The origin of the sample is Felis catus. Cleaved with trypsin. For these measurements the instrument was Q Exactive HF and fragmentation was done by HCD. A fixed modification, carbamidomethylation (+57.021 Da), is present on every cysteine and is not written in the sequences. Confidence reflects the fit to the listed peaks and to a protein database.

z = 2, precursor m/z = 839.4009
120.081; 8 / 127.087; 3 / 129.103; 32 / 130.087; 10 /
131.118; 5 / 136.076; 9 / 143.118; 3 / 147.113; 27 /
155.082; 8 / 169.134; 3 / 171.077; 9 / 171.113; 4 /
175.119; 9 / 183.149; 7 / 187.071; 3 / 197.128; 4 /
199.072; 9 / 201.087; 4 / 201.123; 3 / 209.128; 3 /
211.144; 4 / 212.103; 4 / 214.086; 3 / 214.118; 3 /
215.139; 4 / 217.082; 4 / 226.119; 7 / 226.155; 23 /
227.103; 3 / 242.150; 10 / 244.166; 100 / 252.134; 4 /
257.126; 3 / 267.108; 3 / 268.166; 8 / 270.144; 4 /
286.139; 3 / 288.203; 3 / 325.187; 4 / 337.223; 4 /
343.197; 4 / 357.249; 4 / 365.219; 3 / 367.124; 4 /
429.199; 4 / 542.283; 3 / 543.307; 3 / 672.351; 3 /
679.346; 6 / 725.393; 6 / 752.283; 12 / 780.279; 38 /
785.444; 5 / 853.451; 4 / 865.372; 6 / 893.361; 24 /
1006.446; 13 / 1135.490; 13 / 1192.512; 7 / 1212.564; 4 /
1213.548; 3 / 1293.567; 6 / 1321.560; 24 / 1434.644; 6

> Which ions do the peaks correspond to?
y1 at 147.113 | y2 at 244.166 | y3 at 357.249 | y5 at 543.307 | y6 at 672.351 | y7 at 785.444 | b7 at 780.279 | b8 at 893.361 | b9 at 1006.446 | b10 at 1135.490 | b11 at 1192.512 | b12 at 1321.560 | b13 at 1434.644 | y1-H2O at 129.103 | y1-NH3 at 130.087 | y2-H2O at 226.155 | b4-H2O at 367.124 | a7 at 752.283 | a8 at 865.372 | a12 at 1293.567 | int(IP-CO) at 183.149 | int(GE) at 187.071 | int(ES-H2O) at 199.072 | int(IP) at 211.144 | int(ES) at 217.082 | int(EH) at 267.108 | int(LEGE) at 429.199

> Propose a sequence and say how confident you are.
[-17.0265]-QGESEEHILEGEIPK
Estimated probability: 99%

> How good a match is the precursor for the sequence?
Compared with the calculated m/z (839.4019), the error amounts to -1.2 ppm.

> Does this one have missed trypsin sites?
Missed sites: 0.